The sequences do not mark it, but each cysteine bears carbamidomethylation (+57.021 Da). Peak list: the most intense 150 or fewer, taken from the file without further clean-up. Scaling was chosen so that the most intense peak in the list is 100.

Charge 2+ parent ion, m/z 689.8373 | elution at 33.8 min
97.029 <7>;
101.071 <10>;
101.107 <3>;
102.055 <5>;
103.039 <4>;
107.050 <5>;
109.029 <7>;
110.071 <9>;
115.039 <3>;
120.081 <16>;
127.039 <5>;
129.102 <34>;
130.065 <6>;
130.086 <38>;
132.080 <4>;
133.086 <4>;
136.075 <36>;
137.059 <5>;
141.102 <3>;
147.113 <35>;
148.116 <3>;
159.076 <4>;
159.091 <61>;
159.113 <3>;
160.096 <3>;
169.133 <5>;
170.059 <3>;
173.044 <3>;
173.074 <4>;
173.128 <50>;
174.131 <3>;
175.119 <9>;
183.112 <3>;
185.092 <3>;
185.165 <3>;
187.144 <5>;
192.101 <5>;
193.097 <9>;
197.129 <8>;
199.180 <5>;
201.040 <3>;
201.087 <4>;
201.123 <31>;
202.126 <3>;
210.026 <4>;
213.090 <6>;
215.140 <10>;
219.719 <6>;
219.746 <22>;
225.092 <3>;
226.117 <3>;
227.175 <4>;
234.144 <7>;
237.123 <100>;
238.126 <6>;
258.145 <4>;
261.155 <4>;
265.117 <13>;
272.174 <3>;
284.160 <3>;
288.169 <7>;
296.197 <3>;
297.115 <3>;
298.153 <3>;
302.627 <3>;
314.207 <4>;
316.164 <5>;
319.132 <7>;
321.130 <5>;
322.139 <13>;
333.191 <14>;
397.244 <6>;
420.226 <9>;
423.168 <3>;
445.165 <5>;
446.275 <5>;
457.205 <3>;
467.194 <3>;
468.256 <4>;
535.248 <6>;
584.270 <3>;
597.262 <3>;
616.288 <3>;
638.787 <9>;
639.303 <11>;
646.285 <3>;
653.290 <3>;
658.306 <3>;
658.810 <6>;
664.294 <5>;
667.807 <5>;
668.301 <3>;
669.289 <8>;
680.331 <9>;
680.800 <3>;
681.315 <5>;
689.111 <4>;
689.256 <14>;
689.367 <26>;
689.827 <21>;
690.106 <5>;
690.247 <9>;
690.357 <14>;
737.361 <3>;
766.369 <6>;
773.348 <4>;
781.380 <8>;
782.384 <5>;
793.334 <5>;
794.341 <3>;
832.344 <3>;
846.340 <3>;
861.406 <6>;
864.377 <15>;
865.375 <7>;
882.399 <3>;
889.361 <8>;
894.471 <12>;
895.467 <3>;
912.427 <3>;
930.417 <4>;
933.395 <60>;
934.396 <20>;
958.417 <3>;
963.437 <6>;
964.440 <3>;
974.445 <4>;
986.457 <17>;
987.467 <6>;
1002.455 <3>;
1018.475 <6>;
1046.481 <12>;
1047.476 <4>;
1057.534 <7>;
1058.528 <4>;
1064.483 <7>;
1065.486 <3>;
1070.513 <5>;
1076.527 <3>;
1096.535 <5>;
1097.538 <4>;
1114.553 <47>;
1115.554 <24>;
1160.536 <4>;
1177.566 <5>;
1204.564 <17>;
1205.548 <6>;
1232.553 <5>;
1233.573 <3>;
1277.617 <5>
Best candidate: TYGYLTPDLWK and a sodium ion in place of a proton (+21.982 Da), position not fixed by the fragments 0.90
Protein: Small ribosomal subunit protein uS5 (PF3D7_1447000, Q8IL02) | Neutral mass: 1377.660 Da
Peak assignments:
101.107,Imm-K
129.102,y1-H2O
130.086,y1-NH3
136.075,Imm-Y
147.113,y1
148.116,y1 iso1
159.091,Imm-W
160.096,Imm-W iso1
187.144,internal-LT-CO
197.129,internal-LT-H2O
215.140,internal-LT
237.123,a2
238.126,a2 iso1
265.117,b2
316.164,y2-NH3
322.139,b3
333.191,y2
446.275,y3
467.194,b4-H2O
639.303,y10++
680.331,y5
681.315,precursor-NH3++
781.380,y6
782.384,y6 iso1
894.471,y7
933.395,b8
934.396,b8 iso1
1046.481,b9
1047.476,b9 iso1
1057.534,y8
1096.535,y9-H2O
1097.538,y9-H2O iso1
1114.553,y9
1115.554,y9 iso1
1204.564,a10
1232.553,b10
1277.617,y10

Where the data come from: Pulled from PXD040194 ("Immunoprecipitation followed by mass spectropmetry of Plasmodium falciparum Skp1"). The biological source of the sample is Plasmodium falciparum 3D7. Saponin-isolated asexual parasites lysed in NP-40 buffer; GFP-Trap immunoprecipitation; SDS elution, short-stacked SDS-PAGE band, in-gel trypsin digestion; LC-MS/MS on Q Exactive HF with HCD fragmentation; Proteome Discoverer/Sequest HT results. Peptides were produced with trypsin as the protease. The fragmentation method was HCD, and the measurements were made on Q Exactive HF.